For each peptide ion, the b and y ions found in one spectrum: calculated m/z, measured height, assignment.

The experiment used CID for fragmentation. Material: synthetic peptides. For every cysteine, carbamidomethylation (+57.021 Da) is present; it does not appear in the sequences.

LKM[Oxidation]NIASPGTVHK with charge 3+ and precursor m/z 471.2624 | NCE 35
```
m/z:147.113 rel_int:1.0 assignment:y1,
m/z:242.186 rel_int:3.0 assignment:b2,
m/z:284.172 rel_int:1.0 assignment:y2,
m/z:308.678 rel_int:2.0 assignment:b5++,
m/z:319.685 rel_int:39.0 assignment:y6++,
m/z:344.197 rel_int:10.0 assignment:b6++,
m/z:363.201 rel_int:17.0 assignment:y7++,
m/z:383.240 rel_int:1.0 assignment:y3,
m/z:387.713 rel_int:9.0 assignment:b7++,
m/z:389.222 rel_int:2.0 assignment:b3,
m/z:398.719 rel_int:2.0 assignment:y8++,
m/z:436.239 rel_int:4.0 assignment:b8++,
m/z:455.261 rel_int:3.0 assignment:y9++,
m/z:464.750 rel_int:100.0 assignment:b9++,
m/z:484.288 rel_int:2.0 assignment:y4,
m/z:503.265 rel_int:2.0 assignment:b4,
m/z:512.283 rel_int:1.0 assignment:y10++,
m/z:515.273 rel_int:1.0 assignment:b10++,
m/z:541.309 rel_int:7.0 assignment:y5,
m/z:585.800 rel_int:9.0 assignment:y11++,
m/z:616.349 rel_int:3.0 assignment:b5,
m/z:633.337 rel_int:8.0 assignment:b12++,
m/z:638.362 rel_int:38.0 assignment:y6,
m/z:649.848 rel_int:2.0 assignment:y12++,
m/z:687.386 rel_int:8.0 assignment:b6,
m/z:725.394 rel_int:24.0 assignment:y7,
m/z:774.418 rel_int:15.0 assignment:b7,
m/z:796.431 rel_int:4.0 assignment:y8
```

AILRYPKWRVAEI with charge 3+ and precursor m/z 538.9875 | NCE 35
```
m/z:185.128 rel_int:3.0 assignment:b2,
m/z:387.219 rel_int:1.0 assignment:y6++,
m/z:421.766 rel_int:2.0 assignment:b7++,
m/z:454.314 rel_int:5.0 assignment:b4,
m/z:499.793 rel_int:2.0 assignment:y8++,
m/z:514.806 rel_int:3.0 assignment:b8++,
m/z:581.324 rel_int:1.0 assignment:y9++,
m/z:587.351 rel_int:4.0 assignment:y5,
m/z:592.856 rel_int:6.0 assignment:b9++,
m/z:617.377 rel_int:8.0 assignment:b5,
m/z:642.390 rel_int:10.0 assignment:b10++,
m/z:659.375 rel_int:17.0 assignment:y10++,
m/z:677.909 rel_int:20.0 assignment:b11++,
m/z:715.917 rel_int:100.0 assignment:y11++,
m/z:742.430 rel_int:92.0 assignment:b12++,
m/z:772.459 rel_int:3.0 assignment:y12++,
m/z:773.430 rel_int:25.0 assignment:y6,
m/z:842.525 rel_int:4.0 assignment:b7,
m/z:901.525 rel_int:1.0 assignment:y7
```

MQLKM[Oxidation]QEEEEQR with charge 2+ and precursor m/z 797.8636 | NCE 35
```
m/z:260.106 rel_int:20.0 assignment:b2,
m/z:303.178 rel_int:21.0 assignment:y2,
m/z:373.190 rel_int:21.0 assignment:b3,
m/z:432.220 rel_int:16.0 assignment:y3,
m/z:501.285 rel_int:6.0 assignment:b4,
m/z:547.725 rel_int:2.0 assignment:y8++,
m/z:561.263 rel_int:24.0 assignment:y4,
m/z:582.257 rel_int:2.0 assignment:b9++,
m/z:611.772 rel_int:32.0 assignment:y9++,
m/z:646.779 rel_int:2.0 assignment:b10++,
m/z:648.321 rel_int:11.0 assignment:b5,
m/z:668.314 rel_int:72.0 assignment:y10++,
m/z:690.305 rel_int:32.0 assignment:y5,
m/z:710.808 rel_int:1.0 assignment:b11++,
m/z:732.343 rel_int:6.0 assignment:y11++,
m/z:776.379 rel_int:7.0 assignment:b6,
m/z:819.348 rel_int:21.0 assignment:y6,
m/z:905.422 rel_int:16.0 assignment:b7,
m/z:947.406 rel_int:42.0 assignment:y7,
m/z:1034.464 rel_int:10.0 assignment:b8,
m/z:1094.442 rel_int:100.0 assignment:y8,
m/z:1163.507 rel_int:11.0 assignment:b9,
m/z:1222.537 rel_int:23.0 assignment:y9,
m/z:1292.550 rel_int:17.0 assignment:b10,
m/z:1335.621 rel_int:22.0 assignment:y10,
m/z:1420.608 rel_int:5.0 assignment:b11
```